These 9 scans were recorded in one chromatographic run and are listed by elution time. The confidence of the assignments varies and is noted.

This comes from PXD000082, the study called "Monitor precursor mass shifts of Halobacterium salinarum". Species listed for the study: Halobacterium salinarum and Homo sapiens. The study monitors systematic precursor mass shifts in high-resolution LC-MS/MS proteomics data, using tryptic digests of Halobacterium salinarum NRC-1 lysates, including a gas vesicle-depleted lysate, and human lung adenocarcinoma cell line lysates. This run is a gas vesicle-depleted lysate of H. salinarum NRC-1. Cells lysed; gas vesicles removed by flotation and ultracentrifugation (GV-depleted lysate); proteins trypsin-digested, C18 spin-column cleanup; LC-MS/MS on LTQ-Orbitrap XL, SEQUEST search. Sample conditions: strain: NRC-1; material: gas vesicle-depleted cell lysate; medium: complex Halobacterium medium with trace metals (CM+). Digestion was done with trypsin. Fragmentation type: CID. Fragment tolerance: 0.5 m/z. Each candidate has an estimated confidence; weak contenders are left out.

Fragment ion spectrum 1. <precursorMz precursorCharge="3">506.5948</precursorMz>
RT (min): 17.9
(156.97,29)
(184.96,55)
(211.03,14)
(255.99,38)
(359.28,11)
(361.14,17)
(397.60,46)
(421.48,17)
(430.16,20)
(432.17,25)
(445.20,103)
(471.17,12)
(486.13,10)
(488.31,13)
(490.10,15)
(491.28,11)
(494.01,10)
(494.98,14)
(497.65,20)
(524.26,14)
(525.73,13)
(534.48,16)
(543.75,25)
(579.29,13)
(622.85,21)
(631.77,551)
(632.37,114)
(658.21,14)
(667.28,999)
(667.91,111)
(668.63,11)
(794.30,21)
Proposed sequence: ALAPDHPLAEAAADR, 0.90
Bonds covered: 4 of 14
Peak labels:
(156.97,29) = unknown
(184.96,55) = b2+
(211.03,14) = unknown
(255.99,38) = b3+
(359.28,11) = unknown
(361.14,17) = unknown
(397.60,46) = unknown
(421.48,17) = unknown
(430.16,20) = unknown
(432.17,25) = y4+
(445.20,103) = y13+++
(471.17,12) = unknown
(486.13,10) = unknown
(488.31,13) = unknown
(490.10,15) = unknown
(491.28,11) = unknown
(494.01,10) = unknown
(494.98,14) = unknown
(497.65,20) = unknown
(524.26,14) = unknown
(525.73,13) = unknown
(534.48,16) = unknown
(543.75,25) = b11++
(579.29,13) = unknown
(622.85,21) = y12-H2O++
(631.77,551) = y12++
(632.37,114) = y6+
(658.21,14) = unknown
(667.28,999) = y13++
(667.91,111) = unknown
(668.63,11) = unknown
(794.30,21) = unknown

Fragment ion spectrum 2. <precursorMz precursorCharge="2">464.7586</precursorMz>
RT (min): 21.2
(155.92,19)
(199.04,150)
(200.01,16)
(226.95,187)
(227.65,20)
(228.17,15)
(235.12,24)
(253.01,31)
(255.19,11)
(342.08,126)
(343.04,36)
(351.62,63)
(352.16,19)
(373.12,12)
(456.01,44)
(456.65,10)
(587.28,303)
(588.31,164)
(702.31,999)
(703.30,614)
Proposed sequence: LIDPDSIR, 0.55
Peak labels:
(155.92,19) = unknown
(199.04,150) = a2+
(200.01,16) = unknown
(226.95,187) = b2+
(227.65,20) = unknown
(228.17,15) = unknown
(235.12,24) = unknown
(253.01,31) = unknown
(255.19,11) = unknown
(342.08,126) = b3+
(343.04,36) = unknown
(351.62,63) = y6++
(352.16,19) = unknown
(373.12,12) = unknown
(456.01,44) = prec-H2O++
(456.65,10) = unknown
(587.28,303) = y5+
(588.31,164) = unknown
(702.31,999) = y6+
(703.30,614) = unknown

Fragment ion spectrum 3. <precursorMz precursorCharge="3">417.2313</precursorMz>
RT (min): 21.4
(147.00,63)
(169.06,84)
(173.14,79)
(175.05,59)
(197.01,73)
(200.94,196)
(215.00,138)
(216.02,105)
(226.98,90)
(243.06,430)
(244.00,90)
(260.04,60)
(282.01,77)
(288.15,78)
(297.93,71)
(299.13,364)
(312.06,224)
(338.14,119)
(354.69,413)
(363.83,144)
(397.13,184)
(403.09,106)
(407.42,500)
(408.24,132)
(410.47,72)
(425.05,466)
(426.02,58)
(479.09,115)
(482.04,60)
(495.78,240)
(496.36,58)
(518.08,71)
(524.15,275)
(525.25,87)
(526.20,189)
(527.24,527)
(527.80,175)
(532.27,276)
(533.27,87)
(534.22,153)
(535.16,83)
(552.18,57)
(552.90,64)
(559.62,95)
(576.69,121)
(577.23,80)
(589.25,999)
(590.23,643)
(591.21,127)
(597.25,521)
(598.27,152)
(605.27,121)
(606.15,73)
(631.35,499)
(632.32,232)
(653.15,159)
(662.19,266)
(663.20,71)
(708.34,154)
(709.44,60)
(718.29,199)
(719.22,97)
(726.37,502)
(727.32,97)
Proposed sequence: PVDIVEAEHIK, 0.99
Bonds covered: 10 of 10
Peak labels:
(147.00,63) = y1+
(169.06,84) = a2+
(173.14,79) = unknown
(175.05,59) = unknown
(197.01,73) = b2+
(200.94,196) = unknown
(215.00,138) = unknown
(216.02,105) = unknown
(226.98,90) = unknown
(243.06,430) = y6+++ or y2-NH3+
(244.00,90) = unknown
(260.04,60) = y2+
(282.01,77) = unknown
(288.15,78) = unknown
(297.93,71) = unknown
(299.13,364) = y5++
(312.06,224) = b3+
(338.14,119) = unknown
(354.69,413) = unknown
(363.83,144) = y6++
(397.13,184) = y3+
(403.09,106) = unknown
(407.42,500) = unknown
(408.24,132) = unknown
(410.47,72) = unknown
(425.05,466) = b4+
(426.02,58) = b4+ isotope
(479.09,115) = unknown
(482.04,60) = unknown
(495.78,240) = b9++
(496.36,58) = unknown
(518.08,71) = unknown
(524.15,275) = b5+
(525.25,87) = b5+ isotope
(526.20,189) = y4+
(527.24,527) = y9++
(527.80,175) = unknown
(532.27,276) = unknown
(533.27,87) = unknown
(534.22,153) = unknown
(535.16,83) = unknown
(552.18,57) = b10++
(552.90,64) = unknown
(559.62,95) = unknown
(576.69,121) = y10++
(577.23,80) = unknown
(589.25,999) = unknown
(590.23,643) = unknown
(591.21,127) = unknown
(597.25,521) = y5+
(598.27,152) = y5+ isotope
(605.27,121) = unknown
(606.15,73) = unknown
(631.35,499) = unknown
(632.32,232) = unknown
(653.15,159) = unknown
(662.19,266) = unknown
(663.20,71) = unknown
(708.34,154) = unknown
(709.44,60) = unknown
(718.29,199) = unknown
(719.22,97) = unknown
(726.37,502) = y6+
(727.32,97) = y6+ isotope

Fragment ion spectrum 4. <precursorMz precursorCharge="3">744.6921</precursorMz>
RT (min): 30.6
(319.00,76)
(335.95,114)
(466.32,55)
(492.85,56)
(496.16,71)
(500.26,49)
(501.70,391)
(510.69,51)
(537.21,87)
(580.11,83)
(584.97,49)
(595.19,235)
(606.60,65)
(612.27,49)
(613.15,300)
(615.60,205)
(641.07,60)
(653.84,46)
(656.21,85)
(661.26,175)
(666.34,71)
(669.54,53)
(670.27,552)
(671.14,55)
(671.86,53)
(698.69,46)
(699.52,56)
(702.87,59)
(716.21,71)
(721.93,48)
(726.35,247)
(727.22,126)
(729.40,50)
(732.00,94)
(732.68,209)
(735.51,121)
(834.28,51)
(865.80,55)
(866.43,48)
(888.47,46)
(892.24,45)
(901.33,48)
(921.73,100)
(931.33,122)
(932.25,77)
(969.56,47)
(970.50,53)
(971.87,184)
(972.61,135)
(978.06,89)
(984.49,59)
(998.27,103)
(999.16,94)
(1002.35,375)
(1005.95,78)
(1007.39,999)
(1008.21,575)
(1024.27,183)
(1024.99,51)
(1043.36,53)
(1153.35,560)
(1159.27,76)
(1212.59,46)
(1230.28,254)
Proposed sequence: VWTSELGDGDVAPATEQSLEK, 0.80
Peak labels:
(319.00,76) = unknown
(335.95,114) = unknown
(466.32,55) = unknown
(492.85,56) = unknown
(496.16,71) = unknown
(500.26,49) = unknown
(501.70,391) = y9++
(510.69,51) = unknown
(537.21,87) = y10++
(580.11,83) = b11++
(584.97,49) = unknown
(595.19,235) = unknown
(606.60,65) = unknown
(612.27,49) = unknown
(613.15,300) = unknown
(615.60,205) = unknown
(641.07,60) = unknown
(653.84,46) = unknown
(656.21,85) = unknown
(661.26,175) = unknown
(666.34,71) = unknown
(669.54,53) = unknown
(670.27,552) = unknown
(671.14,55) = unknown
(671.86,53) = unknown
(698.69,46) = unknown
(699.52,56) = unknown
(702.87,59) = unknown
(716.21,71) = unknown
(721.93,48) = unknown
(726.35,247) = unknown
(727.22,126) = unknown
(729.40,50) = unknown
(732.00,94) = unknown
(732.68,209) = unknown
(735.51,121) = unknown
(834.28,51) = y7+
(865.80,55) = unknown
(866.43,48) = unknown
(888.47,46) = unknown
(892.24,45) = unknown
(901.33,48) = unknown
(921.73,100) = unknown
(931.33,122) = unknown
(932.25,77) = unknown
(969.56,47) = unknown
(970.50,53) = unknown
(971.87,184) = unknown
(972.61,135) = unknown
(978.06,89) = unknown
(984.49,59) = y9-H2O+
(998.27,103) = unknown
(999.16,94) = unknown
(1002.35,375) = y9+
(1005.95,78) = unknown
(1007.39,999) = unknown
(1008.21,575) = unknown
(1024.27,183) = unknown
(1024.99,51) = unknown
(1043.36,53) = unknown
(1153.35,560) = unknown
(1159.27,76) = unknown
(1212.59,46) = b12-H2O+
(1230.28,254) = unknown

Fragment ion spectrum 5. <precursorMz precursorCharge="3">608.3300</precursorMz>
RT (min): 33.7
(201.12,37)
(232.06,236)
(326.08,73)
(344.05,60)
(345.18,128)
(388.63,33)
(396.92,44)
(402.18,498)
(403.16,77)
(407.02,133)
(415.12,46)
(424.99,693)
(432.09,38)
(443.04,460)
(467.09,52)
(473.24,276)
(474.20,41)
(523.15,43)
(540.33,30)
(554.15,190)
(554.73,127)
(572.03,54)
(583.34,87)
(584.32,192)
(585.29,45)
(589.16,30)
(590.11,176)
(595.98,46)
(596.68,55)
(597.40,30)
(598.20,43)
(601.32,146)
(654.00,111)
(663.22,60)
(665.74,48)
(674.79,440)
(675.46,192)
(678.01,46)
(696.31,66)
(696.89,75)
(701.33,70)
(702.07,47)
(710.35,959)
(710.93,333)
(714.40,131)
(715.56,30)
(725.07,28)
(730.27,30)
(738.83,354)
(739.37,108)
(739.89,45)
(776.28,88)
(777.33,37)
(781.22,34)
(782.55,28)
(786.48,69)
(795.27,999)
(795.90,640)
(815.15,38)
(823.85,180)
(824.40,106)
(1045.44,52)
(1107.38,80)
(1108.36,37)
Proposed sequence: THDIPVISDEIQAGLGR selected as M+2, 0.90
Bonds covered: 10 of 16
Peak labels:
(201.12,37) = unknown
(232.06,236) = y2+
(326.08,73) = a3+
(344.05,60) = unknown
(345.18,128) = y3+
(388.63,33) = b7++
(396.92,44) = unknown
(402.18,498) = y4+
(403.16,77) = y4+ isotope
(407.02,133) = unknown
(415.12,46) = unknown
(424.99,693) = unknown
(432.09,38) = unknown
(443.04,460) = unknown
(467.09,52) = b4+
(473.24,276) = y5+
(474.20,41) = y5+ isotope
(523.15,43) = y10++
(540.33,30) = unknown
(554.15,190) = b10++
(554.73,127) = unknown
(572.03,54) = unknown
(583.34,87) = y6-H2O+
(584.32,192) = y6-NH3+
(585.29,45) = y6-NH3+ isotope
(589.16,30) = unknown
(590.11,176) = unknown
(595.98,46) = unknown
(596.68,55) = unknown
(597.40,30) = unknown
(598.20,43) = unknown
(601.32,146) = y6+
(654.00,111) = unknown
(663.22,60) = b6+
(665.74,48) = unknown
(674.79,440) = b12++
(675.46,192) = unknown
(678.01,46) = y13++
(696.31,66) = unknown
(696.89,75) = unknown
(701.33,70) = b13-H2O++
(702.07,47) = unknown
(710.35,959) = b13++
(710.93,333) = unknown
(714.40,131) = y7+
(715.56,30) = y7+ isotope
(725.07,28) = unknown
(730.27,30) = unknown
(738.83,354) = b14++
(739.37,108) = unknown
(739.89,45) = unknown
(776.28,88) = b7+
(777.33,37) = b7+ isotope
(781.22,34) = unknown
(782.55,28) = unknown
(786.48,69) = unknown
(795.27,999) = b15++
(795.90,640) = unknown
(815.15,38) = unknown
(823.85,180) = b16++
(824.40,106) = unknown
(1045.44,52) = y10+
(1107.38,80) = b10+
(1108.36,37) = b10+ isotope

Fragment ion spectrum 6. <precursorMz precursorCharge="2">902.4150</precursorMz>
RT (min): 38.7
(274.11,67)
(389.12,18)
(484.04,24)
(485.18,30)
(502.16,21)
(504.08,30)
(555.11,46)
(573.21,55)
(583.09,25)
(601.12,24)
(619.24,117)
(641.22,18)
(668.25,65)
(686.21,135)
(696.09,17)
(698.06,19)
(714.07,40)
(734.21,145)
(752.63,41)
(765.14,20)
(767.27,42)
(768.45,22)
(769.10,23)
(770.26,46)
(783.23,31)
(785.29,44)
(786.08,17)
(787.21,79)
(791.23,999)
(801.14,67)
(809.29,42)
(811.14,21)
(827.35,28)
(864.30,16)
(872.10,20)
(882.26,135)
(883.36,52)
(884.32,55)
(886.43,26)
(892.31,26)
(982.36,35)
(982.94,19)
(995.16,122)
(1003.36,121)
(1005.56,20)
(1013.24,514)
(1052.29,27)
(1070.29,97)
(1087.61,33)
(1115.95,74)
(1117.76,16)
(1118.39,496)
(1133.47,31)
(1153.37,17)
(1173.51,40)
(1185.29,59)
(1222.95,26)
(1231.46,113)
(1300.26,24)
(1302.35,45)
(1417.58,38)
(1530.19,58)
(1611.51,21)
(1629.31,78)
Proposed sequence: ADLSDAIDVLGDDDDVR, 0.99
Bonds covered: 13 of 16
Peak labels:
(274.11,67) = y2+
(389.12,18) = y3+
(484.04,24) = b5-H2O+
(485.18,30) = unknown
(502.16,21) = unknown
(504.08,30) = y4+
(555.11,46) = b6-H2O+
(573.21,55) = b6+
(583.09,25) = unknown
(601.12,24) = y5-H2O+
(619.24,117) = y5+
(641.22,18) = unknown
(668.25,65) = b7-H2O+
(686.21,135) = b7+
(696.09,17) = unknown
(698.06,19) = unknown
(714.07,40) = unknown
(734.21,145) = y6+
(752.63,41) = y14++
(765.14,20) = unknown
(767.27,42) = unknown
(768.45,22) = unknown
(769.10,23) = unknown
(770.26,46) = unknown
(783.23,31) = b8-H2O+
(785.29,44) = unknown
(786.08,17) = unknown
(787.21,79) = unknown
(791.23,999) = y7+
(801.14,67) = b8+
(809.29,42) = y15++
(811.14,21) = unknown
(827.35,28) = unknown
(864.30,16) = unknown
(872.10,20) = unknown
(882.26,135) = b9-H2O+
(883.36,52) = b9-H2O+ isotope
(884.32,55) = unknown
(886.43,26) = unknown
(892.31,26) = unknown
(982.36,35) = unknown
(982.94,19) = unknown
(995.16,122) = b10-H2O+
(1003.36,121) = y9+
(1005.56,20) = unknown
(1013.24,514) = b10+
(1052.29,27) = b11-H2O+
(1070.29,97) = b11+
(1087.61,33) = unknown
(1115.95,74) = unknown
(1117.76,16) = unknown
(1118.39,496) = y10+
(1133.47,31) = unknown
(1153.37,17) = unknown
(1173.51,40) = unknown
(1185.29,59) = b12+
(1222.95,26) = unknown
(1231.46,113) = y11+
(1300.26,24) = unknown
(1302.35,45) = y12+
(1417.58,38) = y13+
(1530.19,58) = unknown
(1611.51,21) = b16-H2O+
(1629.31,78) = unknown

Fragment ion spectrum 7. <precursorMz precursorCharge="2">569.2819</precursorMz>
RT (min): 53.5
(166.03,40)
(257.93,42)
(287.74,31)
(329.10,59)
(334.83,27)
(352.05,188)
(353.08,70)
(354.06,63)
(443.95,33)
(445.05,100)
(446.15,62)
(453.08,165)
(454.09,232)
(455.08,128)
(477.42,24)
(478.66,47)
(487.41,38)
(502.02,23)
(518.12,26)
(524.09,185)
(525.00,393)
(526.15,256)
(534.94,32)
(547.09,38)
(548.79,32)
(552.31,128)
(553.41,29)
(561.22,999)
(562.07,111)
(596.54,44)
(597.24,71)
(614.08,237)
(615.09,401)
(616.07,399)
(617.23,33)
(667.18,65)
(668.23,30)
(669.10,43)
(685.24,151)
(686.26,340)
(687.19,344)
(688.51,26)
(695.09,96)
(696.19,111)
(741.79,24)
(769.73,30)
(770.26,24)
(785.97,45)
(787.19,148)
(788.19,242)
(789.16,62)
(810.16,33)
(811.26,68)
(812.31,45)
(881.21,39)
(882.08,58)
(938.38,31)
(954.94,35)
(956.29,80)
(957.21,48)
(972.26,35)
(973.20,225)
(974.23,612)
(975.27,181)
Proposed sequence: SGIADGLATWF, 0.99
Bonds covered: 7 of 10
Peak labels:
(166.03,40) = y1+
(257.93,42) = b3+
(287.74,31) = unknown
(329.10,59) = b4+
(334.83,27) = unknown
(352.05,188) = y2+
(353.08,70) = unknown
(354.06,63) = unknown
(443.95,33) = b5+
(445.05,100) = unknown
(446.15,62) = unknown
(453.08,165) = y3+
(454.09,232) = unknown
(455.08,128) = unknown
(477.42,24) = unknown
(478.66,47) = unknown
(487.41,38) = unknown
(502.02,23) = unknown
(518.12,26) = unknown
(524.09,185) = y4+
(525.00,393) = unknown
(526.15,256) = unknown
(534.94,32) = unknown
(547.09,38) = unknown
(548.79,32) = unknown
(552.31,128) = unknown
(553.41,29) = unknown
(561.22,999) = prec-NH3++
(562.07,111) = unknown
(596.54,44) = unknown
(597.24,71) = unknown
(614.08,237) = b7+
(615.09,401) = unknown
(616.07,399) = unknown
(617.23,33) = unknown
(667.18,65) = b8-H2O+
(668.23,30) = b8-H2O+ isotope
(669.10,43) = unknown
(685.24,151) = b8+
(686.26,340) = unknown
(687.19,344) = unknown
(688.51,26) = unknown
(695.09,96) = unknown
(696.19,111) = unknown
(741.79,24) = unknown
(769.73,30) = unknown
(770.26,24) = unknown
(785.97,45) = unknown
(787.19,148) = unknown
(788.19,242) = unknown
(789.16,62) = unknown
(810.16,33) = unknown
(811.26,68) = unknown
(812.31,45) = unknown
(881.21,39) = unknown
(882.08,58) = unknown
(938.38,31) = unknown
(954.94,35) = unknown
(956.29,80) = unknown
(957.21,48) = unknown
(972.26,35) = b10+
(973.20,225) = unknown
(974.23,612) = unknown
(975.27,181) = unknown

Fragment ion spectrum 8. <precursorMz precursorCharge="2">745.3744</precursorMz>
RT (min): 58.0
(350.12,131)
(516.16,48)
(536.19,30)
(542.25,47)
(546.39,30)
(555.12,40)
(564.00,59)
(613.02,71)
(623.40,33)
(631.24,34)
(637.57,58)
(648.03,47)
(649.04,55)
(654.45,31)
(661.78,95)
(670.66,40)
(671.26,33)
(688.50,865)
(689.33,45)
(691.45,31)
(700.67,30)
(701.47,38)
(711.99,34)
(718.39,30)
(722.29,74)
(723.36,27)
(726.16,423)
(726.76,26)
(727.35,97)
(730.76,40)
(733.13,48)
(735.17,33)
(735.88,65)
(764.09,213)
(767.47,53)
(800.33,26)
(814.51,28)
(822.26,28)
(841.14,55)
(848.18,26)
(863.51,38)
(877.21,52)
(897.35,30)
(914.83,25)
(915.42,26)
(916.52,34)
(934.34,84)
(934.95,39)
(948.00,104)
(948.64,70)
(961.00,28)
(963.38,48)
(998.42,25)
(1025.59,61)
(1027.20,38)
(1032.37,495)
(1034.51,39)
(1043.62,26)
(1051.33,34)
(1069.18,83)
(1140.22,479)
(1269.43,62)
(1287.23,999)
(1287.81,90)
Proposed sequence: LDALEALDDLAFPS, 0.99
Bonds covered: 7 of 13
Peak labels:
(350.12,131) = y3+
(516.16,48) = unknown
(536.19,30) = unknown
(542.25,47) = unknown
(546.39,30) = unknown
(555.12,40) = unknown
(564.00,59) = unknown
(613.02,71) = b6+
(623.40,33) = unknown
(631.24,34) = unknown
(637.57,58) = unknown
(648.03,47) = unknown
(649.04,55) = y6+
(654.45,31) = unknown
(661.78,95) = unknown
(670.66,40) = unknown
(671.26,33) = unknown
(688.50,865) = unknown
(689.33,45) = unknown
(691.45,31) = unknown
(700.67,30) = unknown
(701.47,38) = unknown
(711.99,34) = unknown
(718.39,30) = unknown
(722.29,74) = unknown
(723.36,27) = unknown
(726.16,423) = b7+
(726.76,26) = unknown
(727.35,97) = unknown
(730.76,40) = unknown
(733.13,48) = unknown
(735.17,33) = unknown
(735.88,65) = unknown
(764.09,213) = y7+
(767.47,53) = unknown
(800.33,26) = unknown
(814.51,28) = unknown
(822.26,28) = unknown
(841.14,55) = b8+
(848.18,26) = unknown
(863.51,38) = unknown
(877.21,52) = y8+
(897.35,30) = unknown
(914.83,25) = unknown
(915.42,26) = unknown
(916.52,34) = unknown
(934.34,84) = unknown
(934.95,39) = unknown
(948.00,104) = y9+
(948.64,70) = unknown
(961.00,28) = unknown
(963.38,48) = unknown
(998.42,25) = unknown
(1025.59,61) = unknown
(1027.20,38) = unknown
(1032.37,495) = unknown
(1034.51,39) = unknown
(1043.62,26) = unknown
(1051.33,34) = b10-H2O+
(1069.18,83) = b10+
(1140.22,479) = b11+
(1269.43,62) = b12-H2O+
(1287.23,999) = b12+
(1287.81,90) = unknown

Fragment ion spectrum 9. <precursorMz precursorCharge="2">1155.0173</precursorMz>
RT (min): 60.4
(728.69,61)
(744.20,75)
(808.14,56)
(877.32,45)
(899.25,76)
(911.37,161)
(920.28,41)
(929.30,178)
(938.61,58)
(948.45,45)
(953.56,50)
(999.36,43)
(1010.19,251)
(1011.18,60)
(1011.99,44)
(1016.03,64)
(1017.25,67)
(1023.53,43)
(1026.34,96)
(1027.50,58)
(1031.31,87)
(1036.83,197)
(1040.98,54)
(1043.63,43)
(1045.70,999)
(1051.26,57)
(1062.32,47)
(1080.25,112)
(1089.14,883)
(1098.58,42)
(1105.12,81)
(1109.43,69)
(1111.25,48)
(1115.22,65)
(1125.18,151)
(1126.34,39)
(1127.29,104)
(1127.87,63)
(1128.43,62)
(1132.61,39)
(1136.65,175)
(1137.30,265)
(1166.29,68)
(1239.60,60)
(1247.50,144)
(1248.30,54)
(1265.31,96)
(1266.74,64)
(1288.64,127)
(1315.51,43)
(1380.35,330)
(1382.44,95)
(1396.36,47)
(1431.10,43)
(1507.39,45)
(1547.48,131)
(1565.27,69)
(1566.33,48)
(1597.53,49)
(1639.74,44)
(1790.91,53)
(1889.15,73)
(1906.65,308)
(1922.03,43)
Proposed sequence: ETLGDDINADVGDDFDDVLASL, 0.90
Bonds covered: 7 of 21
Peak labels:
(728.69,61) = unknown
(744.20,75) = b7+
(808.14,56) = unknown
(877.32,45) = unknown
(899.25,76) = unknown
(911.37,161) = b9-H2O+
(920.28,41) = unknown
(929.30,178) = b9+
(938.61,58) = unknown
(948.45,45) = unknown
(953.56,50) = unknown
(999.36,43) = unknown
(1010.19,251) = unknown
(1011.18,60) = unknown
(1011.99,44) = unknown
(1016.03,64) = unknown
(1017.25,67) = unknown
(1023.53,43) = unknown
(1026.34,96) = b10-H2O+
(1027.50,58) = b10-H2O+ isotope
(1031.31,87) = unknown
(1036.83,197) = unknown
(1040.98,54) = unknown
(1043.63,43) = unknown
(1045.70,999) = unknown
(1051.26,57) = unknown
(1062.32,47) = unknown
(1080.25,112) = unknown
(1089.14,883) = unknown
(1098.58,42) = unknown
(1105.12,81) = unknown
(1109.43,69) = y10+
(1111.25,48) = unknown
(1115.22,65) = unknown
(1125.18,151) = b11-H2O+
(1126.34,39) = unknown
(1127.29,104) = unknown
(1127.87,63) = unknown
(1128.43,62) = unknown
(1132.61,39) = unknown
(1136.65,175) = unknown
(1137.30,265) = unknown
(1166.29,68) = y11+
(1239.60,60) = unknown
(1247.50,144) = y12-H2O+
(1248.30,54) = y12-H2O+ isotope
(1265.31,96) = y12+
(1266.74,64) = unknown
(1288.64,127) = unknown
(1315.51,43) = b13+
(1380.35,330) = y13+
(1382.44,95) = unknown
(1396.36,47) = unknown
(1431.10,43) = unknown
(1507.39,45) = unknown
(1547.48,131) = y15-H2O+
(1565.27,69) = unknown
(1566.33,48) = unknown
(1597.53,49) = unknown
(1639.74,44) = unknown
(1790.91,53) = unknown
(1889.15,73) = unknown
(1906.65,308) = b18+
(1922.03,43) = unknown